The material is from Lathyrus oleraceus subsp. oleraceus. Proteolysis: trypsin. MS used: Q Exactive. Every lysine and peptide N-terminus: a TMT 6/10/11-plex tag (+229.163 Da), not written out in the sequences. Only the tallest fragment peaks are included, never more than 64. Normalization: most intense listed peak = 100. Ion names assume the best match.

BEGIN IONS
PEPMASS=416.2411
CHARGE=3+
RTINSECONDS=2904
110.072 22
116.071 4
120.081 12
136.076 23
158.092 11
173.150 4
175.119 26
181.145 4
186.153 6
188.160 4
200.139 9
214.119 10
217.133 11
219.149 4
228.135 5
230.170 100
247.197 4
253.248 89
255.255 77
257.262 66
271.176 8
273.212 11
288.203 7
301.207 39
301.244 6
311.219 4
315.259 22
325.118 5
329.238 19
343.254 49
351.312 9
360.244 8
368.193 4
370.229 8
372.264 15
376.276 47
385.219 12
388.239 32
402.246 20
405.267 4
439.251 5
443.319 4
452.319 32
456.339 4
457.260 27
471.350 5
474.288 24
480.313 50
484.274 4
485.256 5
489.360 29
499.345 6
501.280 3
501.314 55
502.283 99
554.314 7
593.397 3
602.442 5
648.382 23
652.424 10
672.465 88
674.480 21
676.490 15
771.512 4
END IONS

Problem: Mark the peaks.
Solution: imm. F at 120.081, y1-NH3 at 158.092, y1 at 175.119, cleaved tag at 230.170, y2-NH3 at 271.176, a1 at 273.212, y2 at 288.203, b1 at 301.207, a2 at 360.244, b2-H2O at 370.229, y3-NH3 at 385.219, b2 at 388.239, y3 at 402.246, a3 at 474.288, b3-H2O at 484.274, b3-NH3 at 485.256, y4 at 501.314, b3 at 502.283, y5 at 648.382

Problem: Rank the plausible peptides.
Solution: ASNPFVNLR (prob. 99%)

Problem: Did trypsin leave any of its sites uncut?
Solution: Missed sites: 0.

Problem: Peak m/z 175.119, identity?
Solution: You are looking at y1 at m/z 175.119, which corresponds to the last residue (R), charge 1+.